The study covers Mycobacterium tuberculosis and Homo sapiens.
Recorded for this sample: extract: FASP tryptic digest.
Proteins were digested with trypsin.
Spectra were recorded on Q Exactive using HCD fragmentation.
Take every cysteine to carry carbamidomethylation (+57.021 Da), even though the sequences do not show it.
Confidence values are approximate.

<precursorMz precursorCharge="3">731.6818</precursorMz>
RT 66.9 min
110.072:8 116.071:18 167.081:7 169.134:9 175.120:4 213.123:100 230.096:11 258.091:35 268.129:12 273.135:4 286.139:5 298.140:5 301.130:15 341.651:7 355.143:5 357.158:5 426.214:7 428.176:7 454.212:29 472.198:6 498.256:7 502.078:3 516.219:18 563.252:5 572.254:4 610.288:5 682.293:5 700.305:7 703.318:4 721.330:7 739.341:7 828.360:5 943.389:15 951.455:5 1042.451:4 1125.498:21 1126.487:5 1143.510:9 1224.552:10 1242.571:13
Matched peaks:
116.071 y_1
213.123 y_2
498.256 y_5
951.455 y_9
301.130 b_2
516.219 b_4
700.305 b_6
828.360 b_7
943.389 b_8
472.198 b_8(2+)
1042.451 b_9
1143.510 b_10
572.254 b_10(2+)
1242.571 b_11
682.293 b_6-18
341.651 b_6-18(2+)
1125.498 b_10-18
1126.487 b_10-17
563.252 b_10-18(2+)
1224.552 b_11-18
273.135 a_2
230.096 int(PC-28)
258.091 int(PC)
268.129 int(PST-18)
286.139 int(PST)
355.143 int(PCP)
357.158 int(VPC)
428.176 int(PSQD)
454.212 int(VPCP)
110.072 imm. H
Match: HYTNPSQDVTVPCPVPSTPP
Estimated confidence: 0.99
Next best: none found
Modifications: only the fixed ones | Molecular formula: C96H145N25O32S | Share of listed intensity explained: 87% | Backbone bonds with an ion: 11 of 19 | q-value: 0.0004 | Termini: one end was not made by the enzyme